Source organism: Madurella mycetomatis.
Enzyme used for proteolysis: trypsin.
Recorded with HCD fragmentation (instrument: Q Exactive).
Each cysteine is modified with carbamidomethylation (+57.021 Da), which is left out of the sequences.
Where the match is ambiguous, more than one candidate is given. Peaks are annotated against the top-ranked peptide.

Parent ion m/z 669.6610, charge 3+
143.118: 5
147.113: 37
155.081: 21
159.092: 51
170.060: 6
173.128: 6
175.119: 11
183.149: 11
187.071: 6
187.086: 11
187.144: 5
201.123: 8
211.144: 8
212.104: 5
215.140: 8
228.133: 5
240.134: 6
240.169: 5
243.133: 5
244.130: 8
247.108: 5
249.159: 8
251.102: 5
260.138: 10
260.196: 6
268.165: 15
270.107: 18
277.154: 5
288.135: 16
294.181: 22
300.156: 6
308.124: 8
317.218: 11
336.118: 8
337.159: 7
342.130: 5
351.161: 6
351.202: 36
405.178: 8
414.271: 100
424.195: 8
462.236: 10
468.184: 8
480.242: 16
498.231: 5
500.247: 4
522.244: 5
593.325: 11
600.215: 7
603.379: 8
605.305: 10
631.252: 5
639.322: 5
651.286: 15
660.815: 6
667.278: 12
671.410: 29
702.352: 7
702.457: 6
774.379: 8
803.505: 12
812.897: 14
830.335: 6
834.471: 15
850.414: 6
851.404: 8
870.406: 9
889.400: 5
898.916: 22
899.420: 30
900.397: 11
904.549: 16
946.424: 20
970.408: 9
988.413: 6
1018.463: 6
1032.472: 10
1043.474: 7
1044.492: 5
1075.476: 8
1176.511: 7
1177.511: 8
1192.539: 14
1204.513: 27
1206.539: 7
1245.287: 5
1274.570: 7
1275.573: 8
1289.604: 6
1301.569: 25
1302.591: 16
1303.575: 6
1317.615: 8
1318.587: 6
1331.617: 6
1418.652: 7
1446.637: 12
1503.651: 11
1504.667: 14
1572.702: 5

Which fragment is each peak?
m/z 147.11: y1
m/z 294.18: y2
m/z 351.20: y3
m/z 480.24: y4
m/z 593.33: y5
m/z 851.40: y7
m/z 1192.54: y10
m/z 812.90: y13++
m/z 870.41: y14++
m/z 898.92: y15++
m/z 211.14: b2
m/z 268.17: b3
m/z 277.15: y2-NH3
m/z 462.24: y4-H2O
m/z 1331.62: y11-NH3
m/z 183.15: a2
m/z 240.17: a3
m/z 270.11: PGD internal
m/z 300.16: IEG internal
m/z 336.12: GDY internal
m/z 342.13: PED internal
m/z 498.23: RPED internal
m/z 600.22: PEDEE internal
m/z 702.35: PGDYLR internal
m/z 899.42: y15++ 13C

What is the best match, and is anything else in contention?
LPGDYLRPEDEEIEGFK - secure

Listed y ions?
y1, y2, y3, y4, y5, y7, y10, y13, y14 and y15.